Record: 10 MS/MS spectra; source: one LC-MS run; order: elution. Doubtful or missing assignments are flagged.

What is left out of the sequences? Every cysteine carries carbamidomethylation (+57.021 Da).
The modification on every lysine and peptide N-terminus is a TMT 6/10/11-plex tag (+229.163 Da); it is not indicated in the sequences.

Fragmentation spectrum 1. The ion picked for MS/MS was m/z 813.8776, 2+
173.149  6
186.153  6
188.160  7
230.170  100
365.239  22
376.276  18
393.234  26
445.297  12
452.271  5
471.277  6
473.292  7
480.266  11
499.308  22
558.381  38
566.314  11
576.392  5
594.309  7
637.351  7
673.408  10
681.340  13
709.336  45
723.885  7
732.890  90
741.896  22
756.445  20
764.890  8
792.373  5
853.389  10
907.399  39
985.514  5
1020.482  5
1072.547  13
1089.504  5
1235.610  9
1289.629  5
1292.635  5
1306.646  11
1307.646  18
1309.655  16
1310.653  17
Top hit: YSNDM(ox)DLS(ph)K (0.99)
Assigned peaks: 376.28 y1 | 393.23 b1 | 480.27 b2 | 594.31 b3 | 709.34 b4 | 445.30 y2-H3PO4 | 558.38 y3-H3PO4 | 673.41 y4-H3PO4 | 792.37 b5-CH4SO | 907.40 b6-CH4SO | 1020.48 b7-CH4SO | 365.24 a1 | 452.27 a2 | 566.31 a3 | 681.34 a4 | 764.89 precursor-H3PO4++ | 230.17 intact tag

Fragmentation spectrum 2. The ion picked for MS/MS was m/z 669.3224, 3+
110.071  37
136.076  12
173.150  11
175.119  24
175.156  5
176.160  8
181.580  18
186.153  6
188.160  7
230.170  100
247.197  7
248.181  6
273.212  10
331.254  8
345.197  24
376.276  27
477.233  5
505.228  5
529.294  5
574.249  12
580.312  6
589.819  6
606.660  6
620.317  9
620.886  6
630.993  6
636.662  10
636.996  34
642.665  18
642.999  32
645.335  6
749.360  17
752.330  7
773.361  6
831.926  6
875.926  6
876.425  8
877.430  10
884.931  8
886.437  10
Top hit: DCS(ph)IKDEACTIR (0.99)
Assigned peaks: 175.12 y1 | 620.32 y5 | 749.36 y6 | 345.20 b1 | 505.23 b2 | 574.25 b3-H3PO4 | 580.31 b6-H3PO4++ | 477.23 a2 | 636.66 precursor-H3PO4+++ | 230.17 intact tag

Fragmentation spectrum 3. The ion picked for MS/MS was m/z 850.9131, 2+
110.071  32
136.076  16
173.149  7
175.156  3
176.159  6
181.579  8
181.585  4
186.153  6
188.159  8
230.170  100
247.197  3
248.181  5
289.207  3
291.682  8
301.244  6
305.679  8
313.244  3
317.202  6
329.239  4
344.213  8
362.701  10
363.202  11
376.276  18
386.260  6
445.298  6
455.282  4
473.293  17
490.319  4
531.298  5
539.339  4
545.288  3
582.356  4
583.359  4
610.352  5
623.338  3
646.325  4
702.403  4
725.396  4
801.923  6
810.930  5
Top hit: SVDDS(ph)SVYYK (0.65) / SVDDSS(ph)VYYK (0.30)
Localization is not certain.
Assigned peaks for the first candidate: 376.28 y1 | 539.34 y2 | 702.40 y3 | 317.20 b1 | 531.30 b3 | 646.33 b4 | 289.21 a1 | 801.92 precursor-H3PO4++ | 136.08 immonium Y | 230.17 intact tag

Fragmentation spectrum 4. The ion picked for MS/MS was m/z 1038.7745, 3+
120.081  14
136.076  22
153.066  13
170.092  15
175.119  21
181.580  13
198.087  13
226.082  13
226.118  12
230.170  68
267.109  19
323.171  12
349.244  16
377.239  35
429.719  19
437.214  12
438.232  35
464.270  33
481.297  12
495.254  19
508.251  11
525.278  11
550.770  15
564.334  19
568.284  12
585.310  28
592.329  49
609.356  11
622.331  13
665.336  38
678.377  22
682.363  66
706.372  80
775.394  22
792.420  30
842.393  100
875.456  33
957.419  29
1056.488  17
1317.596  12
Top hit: FSQNS(ph)M(ox)NQENYENFVDCPPQNAR (0.85) / FSQNSM(ox)NQENY(ph)ENFVDCPPQNAR (0.05)
Localization is not certain.
Assigned peaks for the first candidate: 175.12 y1 | 585.31 y5 | 682.36 y6 | 842.39 y7 | 957.42 y8 | 1056.49 y9 | 1317.60 y11 | 377.24 b1 | 464.27 b2 | 592.33 b3 | 706.37 b4 | 568.28 y5-NH3 | 665.34 y6-NH3 | 775.39 b5-H3PO4 | 349.24 a1 | 564.33 a3 | 678.38 a4 | 226.12 internal-PQ | 323.17 internal-PPQ | 437.21 internal-PPQN | 508.25 internal-PPQNA | 120.08 immonium F | 136.08 immonium Y | 230.17 intact tag

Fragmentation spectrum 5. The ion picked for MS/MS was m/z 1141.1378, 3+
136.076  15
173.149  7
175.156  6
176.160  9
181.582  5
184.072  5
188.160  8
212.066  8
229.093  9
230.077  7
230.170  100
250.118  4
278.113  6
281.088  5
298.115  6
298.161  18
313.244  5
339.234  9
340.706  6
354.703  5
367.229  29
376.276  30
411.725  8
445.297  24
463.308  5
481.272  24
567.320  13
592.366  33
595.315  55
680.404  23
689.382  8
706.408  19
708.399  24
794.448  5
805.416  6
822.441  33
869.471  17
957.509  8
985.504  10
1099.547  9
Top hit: HNNINYNNNDDNVNNS(ph)CEYNFS(ph)K (0.98)
Assigned peaks: 376.28 y1 | 367.23 b1 | 481.27 b2 | 595.32 b3 | 298.16 b3++ | 708.40 b4 | 354.70 b4++ | 822.44 b5 | 411.73 b5++ | 985.50 b6 | 1099.55 b7 | 445.30 y2-H3PO4 | 592.37 y3-H3PO4 | 706.41 y4-H3PO4 | 869.47 y5-H3PO4 | 805.42 b5-NH3 | 339.23 a1 | 567.32 a3 | 680.40 a4 | 794.45 a5 | 957.51 a6 | 229.09 internal-NN | 230.08 internal-ND | 250.12 internal-NY-CO | 278.11 internal-NY | 136.08 immonium Y | 230.17 intact tag

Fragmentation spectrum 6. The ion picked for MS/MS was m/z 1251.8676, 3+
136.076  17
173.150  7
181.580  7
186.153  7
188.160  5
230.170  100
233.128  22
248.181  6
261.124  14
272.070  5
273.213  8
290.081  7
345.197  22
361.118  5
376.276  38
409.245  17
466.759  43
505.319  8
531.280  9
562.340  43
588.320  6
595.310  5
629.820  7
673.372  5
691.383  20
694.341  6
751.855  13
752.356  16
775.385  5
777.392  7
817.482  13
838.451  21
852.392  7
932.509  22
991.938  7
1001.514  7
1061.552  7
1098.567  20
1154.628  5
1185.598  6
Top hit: DKDDEQS(ph)EDSNYDECEASPYFEGEK (0.99)
Assigned peaks: 376.28 y1 | 505.32 y2 | 562.34 y3 | 691.38 y4 | 838.45 y5 | 1001.51 y6 | 1098.57 y7 | 1185.60 y8 | 345.20 b1 | 817.48 b3 | 409.25 b3++ | 932.51 b4 | 466.76 b4++ | 1061.55 b5 | 531.28 b5++ | 595.31 b6++ | 673.37 y4-H2O | 629.82 b7-H3PO4++ | 694.34 b8-H3PO4++ | 751.86 b9-H3PO4++ | 852.39 b11-H3PO4++ | 233.13 internal-PY-CO | 261.12 internal-PY | 272.07 internal-EC-H2O | 290.08 internal-EC | 361.12 internal-CEA | 588.32 internal-KDD | 136.08 immonium Y | 230.17 intact tag | 752.36 b9-H3PO4++ M+1

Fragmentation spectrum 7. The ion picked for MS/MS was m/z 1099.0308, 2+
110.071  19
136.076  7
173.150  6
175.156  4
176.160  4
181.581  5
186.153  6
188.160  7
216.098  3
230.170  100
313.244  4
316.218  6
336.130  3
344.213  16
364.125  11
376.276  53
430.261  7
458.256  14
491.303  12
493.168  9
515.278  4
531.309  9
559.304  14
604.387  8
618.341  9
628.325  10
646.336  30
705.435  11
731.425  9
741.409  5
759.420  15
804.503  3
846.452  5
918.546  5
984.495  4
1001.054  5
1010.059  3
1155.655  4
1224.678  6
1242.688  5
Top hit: NNTSISS(ph)S(ph)VNVTLDK (0.90) / NNTSIS(ph)S(ph)SVNVTLDK (0.05)
Localization is not certain.
Assigned peaks for the first candidate: 376.28 y1 | 491.30 y2 | 604.39 y3 | 705.44 y4 | 804.50 y5 | 918.55 y6 | 344.21 b1 | 458.26 b2 | 559.30 b3 | 646.34 b4 | 759.42 b5 | 846.45 b6 | 628.33 b4-H2O | 741.41 b5-H2O | 316.22 a1 | 430.26 a2 | 531.31 a3 | 618.34 a4 | 731.43 a5 | 216.10 internal-NT | 230.17 intact tag

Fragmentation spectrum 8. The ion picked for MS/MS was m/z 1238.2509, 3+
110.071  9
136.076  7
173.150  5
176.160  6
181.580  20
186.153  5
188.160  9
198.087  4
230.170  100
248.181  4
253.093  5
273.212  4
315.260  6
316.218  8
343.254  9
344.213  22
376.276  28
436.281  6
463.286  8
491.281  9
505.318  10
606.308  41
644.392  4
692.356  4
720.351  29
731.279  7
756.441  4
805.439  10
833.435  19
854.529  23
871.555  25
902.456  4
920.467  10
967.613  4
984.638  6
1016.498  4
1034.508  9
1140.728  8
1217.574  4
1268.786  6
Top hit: NFDNLSNS(ph)NS(ph)QITEM(ox)TNEQGVIPLREK (0.30) / NFDNLSNS(ph)NSQIT(ph)EM(ox)TNEQGVIPLREK (0.20) / NFDNLSNS(ph)NSQITEM(ox)T(ph)NEQGVIPLREK (0.20) / NFDNLSNSNS(ph)QIT(ph)EM(ox)TNEQGVIPLREK (0.10)
Localization is not certain.
Assigned peaks for the first candidate: 376.28 y1 | 505.32 y2 | 871.56 y5 | 436.28 y5++ | 984.64 y6 | 1140.73 y8 | 1268.79 y9 | 756.44 y11++ | 344.21 b1 | 491.28 b2 | 606.31 b3 | 720.35 b4 | 833.44 b5 | 920.47 b6 | 1034.51 b7 | 644.39 y3-NH3 | 854.53 y5-NH3 | 967.61 y6-NH3 | 902.46 b6-H2O | 1016.50 b7-H2O | 1217.57 b9-H3PO4 | 316.22 a1 | 463.29 a2 | 692.36 a4 | 805.44 a5 | 230.17 intact tag

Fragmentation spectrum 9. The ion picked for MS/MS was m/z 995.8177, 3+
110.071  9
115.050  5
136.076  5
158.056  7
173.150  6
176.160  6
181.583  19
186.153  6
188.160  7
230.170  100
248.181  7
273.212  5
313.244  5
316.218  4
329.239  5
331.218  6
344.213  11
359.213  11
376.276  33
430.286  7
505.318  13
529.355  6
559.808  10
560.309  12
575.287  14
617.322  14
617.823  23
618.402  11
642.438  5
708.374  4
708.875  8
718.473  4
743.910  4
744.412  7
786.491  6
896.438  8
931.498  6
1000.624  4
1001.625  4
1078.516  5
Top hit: ETDKADDIS(ph)VCDTIS(ph)VIEK (0.90) / ETDKADDIS(ph)VCDT(ph)ISVIEK (0.05)
Localization is not certain.
Assigned peaks for the first candidate: 376.28 y1 | 505.32 y2 | 618.40 y3 | 359.21 b1 | 575.29 b3 | 559.81 b6++ | 617.32 b7++ | 786.49 y5-H3PO4 | 1000.62 y7-H3PO4 | 708.37 b9-H3PO4++ | 331.22 a1 | 230.17 intact tag | 560.31 b6++ M+1 | 1001.63 y7-H3PO4 M+1

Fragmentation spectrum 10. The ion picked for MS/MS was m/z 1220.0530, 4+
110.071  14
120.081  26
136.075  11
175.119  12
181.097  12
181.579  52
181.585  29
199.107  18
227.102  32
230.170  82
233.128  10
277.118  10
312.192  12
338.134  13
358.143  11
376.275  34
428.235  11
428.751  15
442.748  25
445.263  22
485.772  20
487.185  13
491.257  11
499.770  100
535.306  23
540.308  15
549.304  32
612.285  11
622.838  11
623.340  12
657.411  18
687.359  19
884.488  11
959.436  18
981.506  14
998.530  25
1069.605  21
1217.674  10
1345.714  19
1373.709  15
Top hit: RGNVNNNVFEPEMEFIDAEQDDNEEDVPTLLPY(ph)SSDRNR (0.35) / RGNVNNNVFEPEMEFIDAEQDDNEEDVPTLLPYS(ph)SDRNR (0.10) / RGNVNNNVFEPEMEFIDAEQDDNEEDVPTLLPYSS(ph)DRNR (0.10)
Localization is not certain.
Assigned peaks for the first candidate: 175.12 y1 | 445.26 y3 | 884.49 b6 | 442.75 b6++ | 998.53 b7 | 499.77 b7++ | 549.30 b8++ | 622.84 b9++ | 1373.71 b10 | 687.36 b10++ | 428.24 y3-NH3 | 540.31 b3-NH3 | 981.51 b7-NH3 | 491.26 b7-NH3++ | 1345.71 a10 | 181.10 internal-PT-H2O | 199.11 internal-PT | 227.10 internal-EP | 277.12 internal-FE | 312.19 internal-PTL | 358.14 internal-PEM | 487.19 internal-EPEM | 120.08 immonium F | 136.08 immonium Y | 230.17 intact tag | 623.34 b9++ M+1

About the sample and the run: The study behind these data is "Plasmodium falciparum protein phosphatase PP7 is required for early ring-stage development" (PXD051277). Taxon: Plasmodium falciparum 3D7. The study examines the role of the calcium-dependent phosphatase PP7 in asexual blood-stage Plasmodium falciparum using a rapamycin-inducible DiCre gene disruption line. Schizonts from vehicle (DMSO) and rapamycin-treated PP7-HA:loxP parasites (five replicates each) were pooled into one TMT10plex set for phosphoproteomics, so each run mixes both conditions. The sample: strain: 3D7 DiCre PP7-HA:loxP; material: schizonts (saponin-lysed parasite pellet); medium: RPMI 1640 with Albumax II in human erythrocytes; extract: SMOAC phosphopeptide enrichment, basic reversed-phase fractionation; tmt channels: vehicle (DMSO) vs rapamycin-induced PP7 disruption, 5 each; fraction: fraction 4. Proteolytic enzyme: trypsin. Data were collected with HCD fragmentation on Orbitrap Eclipse.